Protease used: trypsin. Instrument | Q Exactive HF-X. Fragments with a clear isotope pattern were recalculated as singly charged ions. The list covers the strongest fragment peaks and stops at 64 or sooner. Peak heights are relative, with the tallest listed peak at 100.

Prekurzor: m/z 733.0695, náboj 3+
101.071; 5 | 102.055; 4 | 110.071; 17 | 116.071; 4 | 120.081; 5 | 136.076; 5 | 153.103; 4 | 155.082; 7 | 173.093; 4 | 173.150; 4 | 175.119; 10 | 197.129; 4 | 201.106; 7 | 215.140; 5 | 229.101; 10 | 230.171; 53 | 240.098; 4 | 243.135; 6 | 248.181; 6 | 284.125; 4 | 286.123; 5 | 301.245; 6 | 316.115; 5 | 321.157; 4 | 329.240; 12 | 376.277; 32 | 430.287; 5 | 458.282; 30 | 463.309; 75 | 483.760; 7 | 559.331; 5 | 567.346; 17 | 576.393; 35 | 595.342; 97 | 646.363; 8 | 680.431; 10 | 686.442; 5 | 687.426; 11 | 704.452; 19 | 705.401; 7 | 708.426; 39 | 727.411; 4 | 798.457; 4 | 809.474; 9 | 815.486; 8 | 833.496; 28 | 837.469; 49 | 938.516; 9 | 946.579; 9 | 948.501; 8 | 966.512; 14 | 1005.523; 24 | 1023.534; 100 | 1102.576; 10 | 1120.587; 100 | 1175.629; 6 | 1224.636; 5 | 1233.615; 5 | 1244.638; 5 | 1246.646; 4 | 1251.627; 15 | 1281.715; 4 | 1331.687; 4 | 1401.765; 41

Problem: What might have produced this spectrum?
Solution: [TMT6plex]-VEHLEEGPMIEQLSK[TMT6plex]
Estimated probability: 99%

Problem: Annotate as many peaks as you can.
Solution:
* 376.28 = y1
* 463.31 = y2
* 576.39 = y3
* 704.45 = y4
* 833.50 = y5
* 946.58 = y6
* 329.24 = b1
* 458.28 = b2
* 595.34 = b3
* 708.43 = b4
* 837.47 = b5
* 966.51 = b6
* 483.76 = b6++
* 1023.53 = b7
* 1120.59 = b8
* 1251.63 = b9
* 686.44 = y4-H2O
* 687.43 = y4-NH3
* 815.49 = y5-H2O
* 948.50 = b6-H2O
* 1005.52 = b7-H2O
* 1102.58 = b8-H2O
* 1233.62 = b9-H2O
* 301.25 = a1
* 430.29 = a2
* 567.35 = a3
* 680.43 = a4
* 809.47 = a5
* 938.52 = a6
* 155.08 = internal GP
* 201.11 = internal PM-CO
* 215.14 = internal LE-CO
* 229.10 = internal PM
* 243.14 = internal LE
* 284.13 = internal EGP
* 286.12 = internal GPM
* 316.12 = internal EEG
* 101.07 = immonium Q
* 102.06 = immonium E
* 110.07 = immonium H
* 230.17 = cleaved tag

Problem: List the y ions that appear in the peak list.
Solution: y1, y2, y3, y4, y5 and y6.